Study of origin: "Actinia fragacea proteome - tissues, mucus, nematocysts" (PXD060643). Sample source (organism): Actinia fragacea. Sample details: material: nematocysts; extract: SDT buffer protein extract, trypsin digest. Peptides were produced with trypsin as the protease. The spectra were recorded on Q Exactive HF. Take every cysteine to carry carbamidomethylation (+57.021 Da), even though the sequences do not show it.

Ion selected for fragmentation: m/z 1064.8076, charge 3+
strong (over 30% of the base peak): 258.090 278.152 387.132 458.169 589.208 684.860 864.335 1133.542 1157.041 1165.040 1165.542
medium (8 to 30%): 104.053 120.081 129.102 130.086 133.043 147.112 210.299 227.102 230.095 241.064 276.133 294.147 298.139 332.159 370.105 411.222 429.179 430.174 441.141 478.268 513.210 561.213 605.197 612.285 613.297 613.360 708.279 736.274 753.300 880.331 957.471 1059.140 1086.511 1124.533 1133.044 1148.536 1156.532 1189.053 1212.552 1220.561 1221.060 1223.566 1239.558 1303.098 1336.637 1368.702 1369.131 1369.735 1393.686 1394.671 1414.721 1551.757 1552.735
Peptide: CPEAMFQPSFLGM[Oxidation]ESAGIHETTYNSIMK 0.98
Modified residues: oxidation on M13
Chemical formula: C138H210N34O45S4
Monoisotopic mass: 3191.4072 Da
Matched intensity: 69%
Bonds covered: 12 of 27
Neutral mass: 3191.401 Da
Assignments: 104.053 [M immonium] | 120.081 [F immonium] | 129.102 [y1-H2O] | 130.086 [y1-NH3] | 133.043 [a1] | 147.112 [y1] | 227.102 [int. PE] | 230.095 [a2] | 258.090 [b2] | 276.133 [int. FQ] | 278.152 [y2] | 298.139 [int. PEA] | 332.159 [int. PSF] | 387.132 [b3] | 429.179 [int. PEAM] | 430.174 [a4] | 458.169 [b4] | 478.268 [y4] | 561.213 [a5] | 589.208 [b5] | 612.285 [y10++] | 708.279 [a6] | 736.274 [b6] | 864.335 [b7] | 957.471 [y8] | 1059.140 [precursor-NH3+++] | 1086.511 [y9] | 1133.044 [y21-CH4SO++] | 1133.542 [y21-CH4SO++ M+1] | 1156.532 [y21-NH3++] | 1157.041 [y21-NH3++ M+1] | 1165.040 [y21++] | 1165.542 [y21++ M+1] | 1220.561 [y22-NH3++] | 1221.060 [y22-NH3++ M+1] | 1223.566 [y10]